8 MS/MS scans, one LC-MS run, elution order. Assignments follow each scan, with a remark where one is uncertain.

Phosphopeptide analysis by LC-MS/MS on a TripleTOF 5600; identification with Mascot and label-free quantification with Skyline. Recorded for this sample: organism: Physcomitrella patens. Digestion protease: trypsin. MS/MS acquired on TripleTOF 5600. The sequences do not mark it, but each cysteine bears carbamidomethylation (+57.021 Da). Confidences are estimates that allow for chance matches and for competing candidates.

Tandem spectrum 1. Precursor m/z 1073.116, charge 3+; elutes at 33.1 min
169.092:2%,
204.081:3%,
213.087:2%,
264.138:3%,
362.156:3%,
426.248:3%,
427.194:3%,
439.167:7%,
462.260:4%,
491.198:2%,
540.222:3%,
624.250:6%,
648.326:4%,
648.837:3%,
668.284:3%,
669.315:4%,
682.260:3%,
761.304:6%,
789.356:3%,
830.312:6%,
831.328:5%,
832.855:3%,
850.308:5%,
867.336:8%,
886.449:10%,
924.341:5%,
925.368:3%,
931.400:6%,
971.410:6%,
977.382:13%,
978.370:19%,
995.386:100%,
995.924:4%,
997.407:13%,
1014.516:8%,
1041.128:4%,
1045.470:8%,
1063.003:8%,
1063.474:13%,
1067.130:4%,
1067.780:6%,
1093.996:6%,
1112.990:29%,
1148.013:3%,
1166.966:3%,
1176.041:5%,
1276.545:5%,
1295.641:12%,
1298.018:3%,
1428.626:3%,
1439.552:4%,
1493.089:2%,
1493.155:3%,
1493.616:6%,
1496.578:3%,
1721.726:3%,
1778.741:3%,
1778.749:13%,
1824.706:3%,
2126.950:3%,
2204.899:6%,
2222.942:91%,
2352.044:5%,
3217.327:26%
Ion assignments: 362.156 -> y(3) +EVD, 491.198 -> y(4) +E, 886.449 -> y(8), 1014.516 -> y(10) +GA, 1295.641 -> y(13) +PPS, 648.326 -> y(13)^2+, 832.855 -> y(16)^2+ +SDS[+79.9663], 1721.726 -> y(17) +G, 1778.749 -> y(18) +G, 971.410 -> y(19)^2+ +Y, 2222.942 -> y(22) +PPS, 439.167 -> b(3) +M[+15.9949]YQ, 624.250 -> b(6) +GGA, 867.336 -> b(9) +GGE, 924.341 -> b(10) +G, 995.386 -> b(11) +A, 1276.545 -> b(14) +PPS, 1493.089 -> b(31)^2+, 1063.003 -> y(22)-H3PO4^2+, 850.308 -> b(9)-NH3, 977.382 -> b(11)-H2O, 978.370 -> b(11)-NH3, 1824.706 -> b(20)-H3PO4, 1067.130 -> precursor-H2O^3+, 3217.327 -> precursor
Interpretation: M[+15.9949]YQGGAGGEGAPPSYGGSDS[+79.9663]PPSGAGPKIEEVD
Assignment confidence: 75%
Alternatives: M[+15.9949]YQGGAGGEGAPPSYGGS[+79.9663]DSPPSGAGPKIEEVD 15%
The peaks do not settle the modification site.

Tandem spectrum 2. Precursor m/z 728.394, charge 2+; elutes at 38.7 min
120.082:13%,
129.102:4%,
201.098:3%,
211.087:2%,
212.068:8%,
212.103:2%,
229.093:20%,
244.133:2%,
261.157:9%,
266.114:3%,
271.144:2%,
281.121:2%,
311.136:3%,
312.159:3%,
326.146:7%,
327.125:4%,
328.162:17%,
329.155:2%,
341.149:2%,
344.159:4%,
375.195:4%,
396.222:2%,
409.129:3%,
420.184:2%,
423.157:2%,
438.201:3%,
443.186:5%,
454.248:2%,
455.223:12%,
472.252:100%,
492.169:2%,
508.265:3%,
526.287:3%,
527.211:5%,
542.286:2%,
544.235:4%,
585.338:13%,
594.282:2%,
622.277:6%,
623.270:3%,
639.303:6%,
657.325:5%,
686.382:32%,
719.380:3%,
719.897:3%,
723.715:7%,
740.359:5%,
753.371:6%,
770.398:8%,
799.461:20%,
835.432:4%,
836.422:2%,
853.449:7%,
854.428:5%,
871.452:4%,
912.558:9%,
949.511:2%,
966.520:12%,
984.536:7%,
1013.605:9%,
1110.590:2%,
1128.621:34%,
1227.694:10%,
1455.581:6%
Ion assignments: 261.157 -> y(2) +NK, 375.195 -> y(3) +N, 472.252 -> y(4) +P, 585.338 -> y(5) +I, 686.382 -> y(6) +T, 799.461 -> y(7) +I, 912.558 -> y(8) +L, 1013.605 -> y(9) +T, 1128.621 -> y(10) +D, 1227.694 -> y(11) +V, 229.093 -> b(2) +NN, 328.162 -> b(3) +V, 443.186 -> b(4) +D, 544.235 -> b(5) +T, 657.325 -> b(6) +L, 770.398 -> b(7) +I, 871.452 -> b(8) +T, 984.536 -> b(9) +I, 129.102 -> y(1)-H2O, 244.133 -> y(2)-NH3, 455.223 -> y(4)-NH3, 212.068 -> b(2)-NH3, 311.136 -> b(3)-NH3, 527.211 -> b(5)-NH3, 639.303 -> b(6)-H2O, 753.371 -> b(7)-NH3, 853.449 -> b(8)-H2O, 854.428 -> b(8)-NH3, 966.520 -> b(9)-H2O, 201.098 -> a(2), 719.380 -> precursor-H2O^2+, 212.103 -> int PN, 326.146 -> int PNN
Interpretation: NNVDTLITIPNNK
Assignment confidence: 99%
Molecular formula: C62H106N18O22; Residues the ladder does not order: N12-K13

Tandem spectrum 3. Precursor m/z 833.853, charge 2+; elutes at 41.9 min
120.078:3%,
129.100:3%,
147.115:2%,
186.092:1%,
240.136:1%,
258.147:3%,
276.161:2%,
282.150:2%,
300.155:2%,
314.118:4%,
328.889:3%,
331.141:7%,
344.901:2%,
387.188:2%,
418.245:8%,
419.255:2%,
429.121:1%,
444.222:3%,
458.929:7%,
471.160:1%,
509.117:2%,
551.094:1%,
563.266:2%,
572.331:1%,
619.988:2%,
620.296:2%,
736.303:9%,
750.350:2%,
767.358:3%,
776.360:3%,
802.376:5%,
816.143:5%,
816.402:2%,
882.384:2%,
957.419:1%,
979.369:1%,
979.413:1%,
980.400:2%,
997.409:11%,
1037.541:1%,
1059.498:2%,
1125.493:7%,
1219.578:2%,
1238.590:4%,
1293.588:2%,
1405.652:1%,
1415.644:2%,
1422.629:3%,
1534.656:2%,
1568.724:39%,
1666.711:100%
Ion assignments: 147.115 -> y(1) +K, 620.296 -> y(5), 767.358 -> y(6) +F, 882.384 -> y(7) +D, 997.409 -> y(8) +D, 1125.493 -> y(9) +K, 563.266 -> y(9)^2+, 1238.590 -> y(10) +L, 750.350 -> y(12)^2+ +FN, 429.121 -> b(3) +S[+79.9663]FN, 258.147 -> y(2)-H2O, 387.188 -> y(3)-H2O, 979.413 -> y(8)-H2O, 980.400 -> y(8)-NH3, 331.141 -> b(3)-H3PO4, 444.222 -> b(4)-H3PO4, 802.376 -> b(7)-H3PO4, 1293.588 -> b(11)-H3PO4, 1422.629 -> b(12)-H3PO4, 1666.711 -> precursor
Interpretation: S[+79.9663]FNLKDDFQSEEK
Assignment confidence: 99%
Molecular formula: C69H104N17O29P; Residues the ladder does not order: F2-N3, Q9-E12

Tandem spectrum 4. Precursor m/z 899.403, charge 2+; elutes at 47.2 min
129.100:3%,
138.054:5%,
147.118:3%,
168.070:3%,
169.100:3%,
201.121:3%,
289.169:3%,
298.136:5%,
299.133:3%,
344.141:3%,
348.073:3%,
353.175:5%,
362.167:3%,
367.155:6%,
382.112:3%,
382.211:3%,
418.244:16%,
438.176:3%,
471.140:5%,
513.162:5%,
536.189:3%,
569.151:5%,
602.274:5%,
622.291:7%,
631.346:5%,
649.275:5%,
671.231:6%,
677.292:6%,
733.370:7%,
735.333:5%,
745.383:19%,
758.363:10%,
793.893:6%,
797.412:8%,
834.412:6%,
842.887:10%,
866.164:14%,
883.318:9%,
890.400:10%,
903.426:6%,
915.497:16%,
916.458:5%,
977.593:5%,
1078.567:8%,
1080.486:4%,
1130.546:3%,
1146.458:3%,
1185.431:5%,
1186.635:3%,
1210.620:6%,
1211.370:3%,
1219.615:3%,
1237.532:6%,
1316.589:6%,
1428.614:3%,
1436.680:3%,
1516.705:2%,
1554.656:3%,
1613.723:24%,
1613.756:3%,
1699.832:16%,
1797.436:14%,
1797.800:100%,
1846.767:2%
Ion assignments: 631.346 -> y(5), 745.383 -> y(7) +GG, 915.497 -> y(9) +GL, 1078.567 -> y(10) +Y, 1316.589 -> y(12) +S[+79.9663]A, 1613.723 -> y(15) +PAE, 842.887 -> y(16)^2+ +A, 353.175 -> b(4), 883.318 -> b(8), 1428.614 -> y(13)-NH3, 758.363 -> y(15)-H3PO4^2+, 793.893 -> y(16)-H3PO4^2+, 622.291 -> b(7)-H3PO4, 890.400 -> precursor-H2O^2+, 1797.800 -> precursor
Interpretation: [+42.0106]-AAPAES[+79.9663]AYGLGGNEQLK
Assignment confidence: 95%
Molecular formula: C74H117N20O30P; Residues the ladder does not order: P3-A4, S6-A7, G9-L10, N13-K17

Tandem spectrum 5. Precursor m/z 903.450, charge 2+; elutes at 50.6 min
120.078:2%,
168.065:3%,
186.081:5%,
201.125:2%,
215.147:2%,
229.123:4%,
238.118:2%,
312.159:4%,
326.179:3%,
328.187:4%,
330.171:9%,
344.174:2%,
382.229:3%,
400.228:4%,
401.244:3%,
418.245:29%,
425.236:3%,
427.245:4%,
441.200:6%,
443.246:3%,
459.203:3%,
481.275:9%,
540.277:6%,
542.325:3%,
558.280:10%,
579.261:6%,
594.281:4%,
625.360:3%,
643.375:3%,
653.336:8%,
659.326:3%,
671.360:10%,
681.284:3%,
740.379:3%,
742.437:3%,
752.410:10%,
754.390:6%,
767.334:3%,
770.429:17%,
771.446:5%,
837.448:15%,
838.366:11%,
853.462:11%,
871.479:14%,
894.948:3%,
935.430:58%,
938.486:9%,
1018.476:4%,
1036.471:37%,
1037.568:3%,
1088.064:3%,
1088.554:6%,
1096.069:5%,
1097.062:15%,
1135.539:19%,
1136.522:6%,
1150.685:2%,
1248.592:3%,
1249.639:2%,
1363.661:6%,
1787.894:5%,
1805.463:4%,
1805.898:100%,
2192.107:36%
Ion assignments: 579.261 -> y(5), 767.334 -> y(7) +ST, 838.366 -> y(8) +A, 935.430 -> y(9) +P, 1036.471 -> y(10) +T, 1135.539 -> y(11) +V, 1363.661 -> y(13) +DL, 229.123 -> b(2) +VE, 330.171 -> b(3) +T, 443.246 -> b(4) +L, 558.280 -> b(5) +D, 671.360 -> b(6) +L, 770.429 -> b(7) +V, 871.479 -> b(8) +T, 481.275 -> y(5)-H3PO4, 837.448 -> y(9)-H3PO4, 459.203 -> y(9)-H2O^2+, 938.486 -> y(10)-H3PO4, 1018.476 -> y(10)-H2O, 1037.568 -> y(11)-H3PO4, 312.159 -> b(3)-H2O, 425.236 -> b(4)-H2O, 540.277 -> b(5)-H2O, 752.410 -> b(7)-H2O, 853.462 -> b(8)-H2O, 201.125 -> a(2), 742.437 -> a(7), 894.948 -> precursor-NH3^2+, 1805.898 -> precursor, 328.187 -> int DLV
Interpretation: VETLDLVTPASTPAS[+79.9663]PK
Assignment confidence: 98%
Molecular formula: C76H129N18O30P; Residues the ladder does not order: V1-E2, S11-T12, P13-K17

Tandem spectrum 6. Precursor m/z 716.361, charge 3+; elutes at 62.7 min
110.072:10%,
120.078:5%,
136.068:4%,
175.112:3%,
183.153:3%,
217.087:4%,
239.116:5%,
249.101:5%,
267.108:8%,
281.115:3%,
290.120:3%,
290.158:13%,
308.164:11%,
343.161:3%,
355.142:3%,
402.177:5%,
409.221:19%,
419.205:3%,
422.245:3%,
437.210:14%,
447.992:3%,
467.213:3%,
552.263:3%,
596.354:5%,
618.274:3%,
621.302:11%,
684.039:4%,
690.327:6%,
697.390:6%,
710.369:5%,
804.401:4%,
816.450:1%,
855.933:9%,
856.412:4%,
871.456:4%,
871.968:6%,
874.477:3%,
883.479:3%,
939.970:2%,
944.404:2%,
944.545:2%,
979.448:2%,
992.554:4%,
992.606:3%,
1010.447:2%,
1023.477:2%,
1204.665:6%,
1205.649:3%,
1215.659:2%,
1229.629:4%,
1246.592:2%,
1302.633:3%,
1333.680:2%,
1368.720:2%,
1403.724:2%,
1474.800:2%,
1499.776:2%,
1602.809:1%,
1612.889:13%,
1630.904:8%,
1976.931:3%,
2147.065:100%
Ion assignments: 409.221 -> y(3) +FSR, 621.302 -> y(5) +PD, 944.404 -> y(7) +RS[+79.9663], 855.933 -> y(15)^2+, 1976.931 -> y(17) +HE, 437.210 -> b(4), 690.327 -> y(6)-H3PO4, 1612.889 -> y(15)-H3PO4, 871.456 -> y(16)-H3PO4^2+, 290.158 -> b(3)-H2O, 419.205 -> b(4)-H2O, 710.369 -> precursor-H2O^3+, 2147.065 -> precursor, 110.072 -> imm H, 120.078 -> imm F
Interpretation: GLHEPLLGSSLVRS[+79.9663]PDFSR
Assignment confidence: 90%
Molecular formula: C91H148N27O31P; Residues the ladder does not order: G1-L2, H3-E4, P5-V12, R13-S14, P15-D16, F17-R19

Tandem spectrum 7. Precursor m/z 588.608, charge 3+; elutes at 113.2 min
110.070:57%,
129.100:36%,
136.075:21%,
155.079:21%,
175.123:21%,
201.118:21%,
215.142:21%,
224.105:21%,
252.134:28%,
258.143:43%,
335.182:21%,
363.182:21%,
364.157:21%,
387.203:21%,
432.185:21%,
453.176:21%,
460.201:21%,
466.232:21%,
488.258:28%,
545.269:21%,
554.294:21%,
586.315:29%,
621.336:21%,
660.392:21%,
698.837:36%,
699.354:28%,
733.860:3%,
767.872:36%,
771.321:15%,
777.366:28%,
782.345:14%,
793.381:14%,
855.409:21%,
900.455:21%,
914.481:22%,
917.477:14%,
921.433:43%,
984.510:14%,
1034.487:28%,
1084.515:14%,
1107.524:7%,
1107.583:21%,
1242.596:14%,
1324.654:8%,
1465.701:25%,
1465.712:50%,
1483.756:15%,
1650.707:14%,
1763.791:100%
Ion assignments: 793.381 -> y(6), 921.433 -> y(7) +Q, 1242.596 -> y(10) +AHL, 698.837 -> y(12)^2+ +PG, 466.232 -> y(12)^3+, 782.345 -> y(13)^2+ +S[+79.9663], 1650.707 -> y(14) +S, 1084.515 -> b(10), 258.143 -> y(2)-H2O, 1107.583 -> y(9)-CH4SO, 1465.712 -> y(13)-H3PO4, 1763.791 -> precursor, 110.070 -> imm H
Interpretation: LSS[+79.9663]PGAHLQIQM[+15.9949]EEK
Assignment confidence: 98%
Molecular formula: C71H119N20O28PS; Residues the ladder does not order: P4-G5, A6-L8, Q11-K15

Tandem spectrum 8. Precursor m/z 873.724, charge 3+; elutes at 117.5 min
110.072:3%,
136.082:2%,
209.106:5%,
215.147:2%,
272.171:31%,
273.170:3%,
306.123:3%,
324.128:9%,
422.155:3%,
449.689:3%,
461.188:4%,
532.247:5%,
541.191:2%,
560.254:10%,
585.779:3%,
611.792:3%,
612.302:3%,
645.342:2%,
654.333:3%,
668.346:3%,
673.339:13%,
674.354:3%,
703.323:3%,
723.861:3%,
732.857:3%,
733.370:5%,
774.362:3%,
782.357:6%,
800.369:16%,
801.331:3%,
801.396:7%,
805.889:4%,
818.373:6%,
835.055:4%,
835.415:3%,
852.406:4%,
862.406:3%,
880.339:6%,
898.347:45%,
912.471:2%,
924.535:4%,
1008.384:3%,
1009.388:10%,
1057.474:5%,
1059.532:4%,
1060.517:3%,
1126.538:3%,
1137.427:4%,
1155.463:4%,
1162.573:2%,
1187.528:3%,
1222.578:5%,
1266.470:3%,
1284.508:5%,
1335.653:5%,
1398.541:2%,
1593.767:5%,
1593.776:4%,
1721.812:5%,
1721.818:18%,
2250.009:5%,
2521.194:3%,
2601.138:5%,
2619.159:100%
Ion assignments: 272.171 -> y(2) +PR, 898.347 -> y(7), 1155.463 -> y(9) +EQ, 1284.508 -> y(10) +E, 209.106 -> b(2) +HA, 324.128 -> b(3) +D, 461.188 -> b(4) +H, 560.254 -> b(5) +V, 673.339 -> b(6) +L, 1059.532 -> b(9) +KEE, 1222.578 -> b(10) +Y, 611.792 -> b(10)^2+, 1335.653 -> b(11) +L, 668.346 -> b(11)^2+, 732.857 -> b(12)^2+ +E, 1593.767 -> b(13) +E, 1721.812 -> b(14) +Q, 703.323 -> y(6)-H3PO4, 800.369 -> y(7)-H3PO4, 880.339 -> y(7)-H2O, 1008.384 -> y(8)-H2O, 1009.388 -> y(8)-NH3, 1057.474 -> y(9)-H3PO4, 1137.427 -> y(9)-H2O, 1266.470 -> y(10)-H2O, 306.123 -> b(3)-H2O, 912.471 -> b(8)-H2O, 723.861 -> b(12)-H2O^2+, 852.406 -> b(14)-H2O^2+, 2250.009 -> b(19)-H3PO4, 645.342 -> a(6), 2619.159 -> precursor, 422.155 -> int EEY, 110.072 -> imm H
Interpretation: HADHVLKEEYLEEQPTCST[+79.9663]PR
Assignment confidence: 75%
Alternatives: HADHVLKEEYLEEQPTCS[+79.9663]TPR 15%; HADHVLKEEYLEEQPT[+79.9663]CSTPR 5%
The peaks do not settle the modification site.